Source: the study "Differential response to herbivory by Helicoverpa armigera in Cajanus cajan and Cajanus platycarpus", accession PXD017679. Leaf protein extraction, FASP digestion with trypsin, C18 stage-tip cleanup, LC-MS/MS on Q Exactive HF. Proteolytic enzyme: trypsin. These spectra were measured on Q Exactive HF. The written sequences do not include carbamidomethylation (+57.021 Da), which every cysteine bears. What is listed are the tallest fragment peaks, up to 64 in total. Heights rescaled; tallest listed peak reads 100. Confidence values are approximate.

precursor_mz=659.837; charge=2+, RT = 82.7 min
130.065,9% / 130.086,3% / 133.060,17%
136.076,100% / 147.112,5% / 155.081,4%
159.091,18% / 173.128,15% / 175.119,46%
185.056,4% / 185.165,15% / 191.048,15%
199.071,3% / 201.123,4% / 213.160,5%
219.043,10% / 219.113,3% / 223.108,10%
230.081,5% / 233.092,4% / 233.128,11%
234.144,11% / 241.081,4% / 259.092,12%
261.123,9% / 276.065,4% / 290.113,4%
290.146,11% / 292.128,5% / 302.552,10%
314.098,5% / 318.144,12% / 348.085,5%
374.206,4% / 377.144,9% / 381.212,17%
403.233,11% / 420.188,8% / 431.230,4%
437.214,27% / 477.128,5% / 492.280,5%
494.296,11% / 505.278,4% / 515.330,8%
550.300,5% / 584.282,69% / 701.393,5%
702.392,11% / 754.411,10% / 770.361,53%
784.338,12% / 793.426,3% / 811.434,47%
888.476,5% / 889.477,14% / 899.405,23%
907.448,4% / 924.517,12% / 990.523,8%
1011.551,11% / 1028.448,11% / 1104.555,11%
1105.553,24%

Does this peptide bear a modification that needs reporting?
No, nothing to report.

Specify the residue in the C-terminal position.
Lysine, written K.

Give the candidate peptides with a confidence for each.
- GSYSLGPYLFSK (prob. 0.99)

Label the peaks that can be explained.
147.112 [y1]; 234.144 [y2]; 381.212 [y3]; 494.296 [y4]; 754.411 [y6]; 811.434 [y7]; 924.517 [y8]; 1011.551 [y9]; 130.086 [y1-NH3]; 793.426 [y7-H2O]; 290.113 [b3-H2O]; 377.144 [b4-H2O]; 318.144 [internal GPY]; 374.206 [internal PYL]; 431.230 [internal LGPY]; 136.076 [imm(Y)]

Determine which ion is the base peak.
The m/z 136.076 peak is imm(Y), meaning the immonium ion of tyrosine.

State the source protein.
ABC transporter G family member 7 (KK1_008088, A0A151U7T0), residues 484 to 495.

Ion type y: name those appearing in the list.
y1, y2, y3, y4, y6, y7, y8 and y9.